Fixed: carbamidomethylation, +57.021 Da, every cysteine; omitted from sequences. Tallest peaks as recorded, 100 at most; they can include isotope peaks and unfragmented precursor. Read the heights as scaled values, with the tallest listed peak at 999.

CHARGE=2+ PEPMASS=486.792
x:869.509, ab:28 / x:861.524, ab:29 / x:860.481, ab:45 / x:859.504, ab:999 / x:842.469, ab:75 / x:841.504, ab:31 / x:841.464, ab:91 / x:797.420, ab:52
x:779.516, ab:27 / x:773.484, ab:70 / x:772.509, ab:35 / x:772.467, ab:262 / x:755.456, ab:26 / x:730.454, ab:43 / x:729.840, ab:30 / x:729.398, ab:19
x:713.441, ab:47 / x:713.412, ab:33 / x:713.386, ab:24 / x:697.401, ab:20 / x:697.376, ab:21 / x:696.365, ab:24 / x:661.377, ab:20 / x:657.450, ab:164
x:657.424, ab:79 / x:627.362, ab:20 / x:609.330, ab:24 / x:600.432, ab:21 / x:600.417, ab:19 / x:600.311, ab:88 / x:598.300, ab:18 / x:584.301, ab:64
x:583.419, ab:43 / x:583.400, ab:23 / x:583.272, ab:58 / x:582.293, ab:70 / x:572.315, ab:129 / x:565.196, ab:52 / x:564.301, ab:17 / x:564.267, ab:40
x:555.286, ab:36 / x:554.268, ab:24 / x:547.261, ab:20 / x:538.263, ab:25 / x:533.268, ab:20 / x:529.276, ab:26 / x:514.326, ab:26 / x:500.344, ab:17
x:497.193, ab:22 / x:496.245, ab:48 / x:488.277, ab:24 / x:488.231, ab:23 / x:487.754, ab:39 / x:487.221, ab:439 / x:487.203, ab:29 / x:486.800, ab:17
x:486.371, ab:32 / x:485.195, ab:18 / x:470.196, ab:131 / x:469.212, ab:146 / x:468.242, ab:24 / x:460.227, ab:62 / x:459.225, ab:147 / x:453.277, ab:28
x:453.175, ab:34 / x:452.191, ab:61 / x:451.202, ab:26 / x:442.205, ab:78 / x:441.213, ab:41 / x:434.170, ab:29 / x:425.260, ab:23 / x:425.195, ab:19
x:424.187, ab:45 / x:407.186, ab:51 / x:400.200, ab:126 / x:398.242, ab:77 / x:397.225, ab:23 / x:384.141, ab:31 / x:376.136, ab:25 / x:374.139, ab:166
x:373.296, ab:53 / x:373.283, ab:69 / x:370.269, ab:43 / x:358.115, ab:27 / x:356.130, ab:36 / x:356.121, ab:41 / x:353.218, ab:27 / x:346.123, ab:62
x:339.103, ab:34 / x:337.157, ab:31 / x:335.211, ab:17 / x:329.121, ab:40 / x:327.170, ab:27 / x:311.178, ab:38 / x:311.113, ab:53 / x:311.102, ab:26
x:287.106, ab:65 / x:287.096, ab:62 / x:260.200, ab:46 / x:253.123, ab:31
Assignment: ISDGNLIIK (prob. 99%)
Modifications: none; Chemical formula: C43H77N11O14; Backbone bonds with an ion: 6 of 8; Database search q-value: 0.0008
Ion assignments:
- 859.504: y(8)
- 772.467: y(7)
- 469.212: b(5)-H2O
- 470.196: b(5)-NH3
- 841.464: y(8)-H2O
- 600.311: b(6)
- 657.424: y(6)
- 398.242: int GNLI
- 842.469: y(8)-H2O iso1
- 582.293: b(6)-H2O
- 373.283: y(3)
- 583.272: b(6)-NH3
- 260.200: y(2)
- 696.365: b(7)-NH3
- 713.386: b(7)
- 600.417: y(5)

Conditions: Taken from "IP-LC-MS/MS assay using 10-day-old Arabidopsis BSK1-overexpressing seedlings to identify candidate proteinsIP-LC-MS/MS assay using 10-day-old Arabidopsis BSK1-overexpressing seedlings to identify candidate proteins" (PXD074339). The sample derives from Arabidopsis thaliana. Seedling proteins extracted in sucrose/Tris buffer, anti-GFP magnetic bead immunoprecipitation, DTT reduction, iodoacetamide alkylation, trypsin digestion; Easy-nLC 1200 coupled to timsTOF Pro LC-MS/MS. The sample: material: seedlings; time: 10 days; extract: anti-GFP immunoprecipitation. Peptides were generated by digestion with trypsin. The spectra come from timsTOF Pro, and fragmentation was by CID.